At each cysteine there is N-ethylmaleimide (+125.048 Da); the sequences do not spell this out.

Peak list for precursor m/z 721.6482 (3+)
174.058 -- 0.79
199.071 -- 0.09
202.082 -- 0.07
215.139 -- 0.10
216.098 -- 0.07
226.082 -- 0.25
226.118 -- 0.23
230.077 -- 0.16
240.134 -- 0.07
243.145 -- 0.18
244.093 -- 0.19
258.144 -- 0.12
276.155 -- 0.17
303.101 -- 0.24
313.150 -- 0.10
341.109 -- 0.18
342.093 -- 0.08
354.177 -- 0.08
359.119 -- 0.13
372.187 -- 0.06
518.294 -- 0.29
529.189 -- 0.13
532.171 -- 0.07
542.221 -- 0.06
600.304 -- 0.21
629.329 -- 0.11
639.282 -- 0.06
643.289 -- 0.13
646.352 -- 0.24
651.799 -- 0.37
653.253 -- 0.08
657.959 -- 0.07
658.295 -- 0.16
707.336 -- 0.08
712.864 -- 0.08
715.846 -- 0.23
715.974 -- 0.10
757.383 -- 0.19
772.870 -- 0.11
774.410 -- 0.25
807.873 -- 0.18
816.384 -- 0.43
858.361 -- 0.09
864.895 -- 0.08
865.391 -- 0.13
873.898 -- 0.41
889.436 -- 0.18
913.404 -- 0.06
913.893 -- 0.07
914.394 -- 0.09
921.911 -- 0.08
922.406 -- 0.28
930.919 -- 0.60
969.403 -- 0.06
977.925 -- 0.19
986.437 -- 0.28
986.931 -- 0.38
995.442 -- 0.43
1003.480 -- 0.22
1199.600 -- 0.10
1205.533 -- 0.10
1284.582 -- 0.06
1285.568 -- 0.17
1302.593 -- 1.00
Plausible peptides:
* [Acetyl]-MENDSNKPSDNDQQK[GG]EK (0.95)
Chemical formula: C84H135N27O38S; Monoisotopic mass: 2161.9182 Da; Precursor error: +2.1 ppm; Intensity explained: 81%; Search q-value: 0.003; Source protein: V-SNARE coiled-coil homology domain-containing protein (vamp-8, Q95QZ1); Residues: 4-20; Protein's organism: Caenorhabditis elegans; Order not shown by the fragments: S9-D10, E16-K17
Identified fragments: 276.155: y2+, 518.294: y3+, 646.352: y4+, 774.410: y5+, 889.436: y6+, 1003.480: y7+, 1205.533: y9+, 1302.593: y10+, 651.799: y10++, 715.846: y11++, 772.870: y12++, 816.384: y13++, 873.898: y14++, 930.919: y15++, 995.442: y16++, 174.058: b1+, 303.101: b2+, 532.171: b4+, 258.144: y2-H2O+, 629.329: y4-NH3+, 757.383: y5-NH3+, 1284.582: y10-H2O+, 1285.568: y10-NH3+, 643.289: y10-NH3++, 707.336: y11-NH3++, 807.873: y13-NH3++, 864.895: y14-H2O++, 865.391: y14-NH3++, 921.911: y15-H2O++, 922.406: y15-NH3++, 986.931: y16-NH3++, 715.974: p-NH3+++, 202.082: internal SN, 216.098: internal EN-CO, 226.082: internal EN-H2O, 230.077: internal ND, 243.145: internal NK, 244.093: internal EN, 341.109: internal END-H2O, 354.177: internal K[GG]E-H2O, 359.119: internal END, 372.187: internal K[GG]E, 529.189: internal PSDND

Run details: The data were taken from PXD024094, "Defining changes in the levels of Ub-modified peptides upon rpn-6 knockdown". The specimen is from Caenorhabditis elegans. Experimental condition: material: whole worms; genotype: wild type; time: day 5 of adulthood; extract: diGly (K-ε-GG) peptide enrichment; treatment: rpn-6 RNAi. The digesting enzyme was trypsin. Fragment spectra were generated by HCD and measured on Q Exactive HF.